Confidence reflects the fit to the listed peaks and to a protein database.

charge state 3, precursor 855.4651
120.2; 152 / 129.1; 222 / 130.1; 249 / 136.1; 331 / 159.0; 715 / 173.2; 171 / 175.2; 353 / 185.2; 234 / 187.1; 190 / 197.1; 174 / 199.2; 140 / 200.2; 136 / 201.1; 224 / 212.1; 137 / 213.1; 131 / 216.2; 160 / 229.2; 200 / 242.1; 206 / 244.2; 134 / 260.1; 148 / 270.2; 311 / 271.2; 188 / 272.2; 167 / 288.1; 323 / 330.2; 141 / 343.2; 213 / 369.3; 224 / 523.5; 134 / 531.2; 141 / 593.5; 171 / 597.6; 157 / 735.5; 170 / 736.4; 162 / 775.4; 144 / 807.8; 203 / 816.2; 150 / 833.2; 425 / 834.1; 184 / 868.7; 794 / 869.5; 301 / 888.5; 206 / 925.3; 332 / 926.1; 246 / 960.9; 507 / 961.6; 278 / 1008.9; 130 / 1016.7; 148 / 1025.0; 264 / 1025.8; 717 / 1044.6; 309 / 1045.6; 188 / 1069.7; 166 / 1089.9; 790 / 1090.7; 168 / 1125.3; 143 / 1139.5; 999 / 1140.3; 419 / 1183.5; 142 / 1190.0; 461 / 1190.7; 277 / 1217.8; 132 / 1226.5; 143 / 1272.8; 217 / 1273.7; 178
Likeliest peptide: WTVEEAIAHRVPMPVIAASLFAR
Reliability: confident
Mods: none; Precursor error: +0.1 ppm; Intensity explained: 50%; Taxon: Mycolicibacterium smegmatis; Observed mass: 2563.373 Da; Stretches of unproven order: H9-R10, P12-M13, P14-I16, S19-L20, F21-A22
Ion assignments: 175.2 y1; 197.1 y3 2+; 593.5 y5; 735.5 y7; 1044.6 y10; 1272.8 y12; 833.2 y15 2+; 868.7 y16 2+; 925.3 y17 2+; 960.9 y18 2+; 1025.0 y19 2+; 1089.9 y20 2+; 1139.5 y21 2+; 1190.0 y22 2+; 288.1 b2; 597.6 b10 2+; 229.2 y2-NH3; 270.2 b2-H2O; 260.1 a2; 120.2 imm(F); 159.0 imm(W); 1045.6 y10 isotope; 1273.7 y12 isotope

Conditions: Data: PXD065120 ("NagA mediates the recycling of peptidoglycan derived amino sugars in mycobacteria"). The origin of the sample is Mycolicibacterium smegmatis. The sample: material: whole cells; medium: Middlebrook 7H9; time: mid-exponential phase (OD600 0.8); genotype: wild type. Protein digestion was performed with trypsin. The mass spectrometer was Orbitrap Fusion. Fragments were measured at unit resolution, so match them within 0.5 m/z.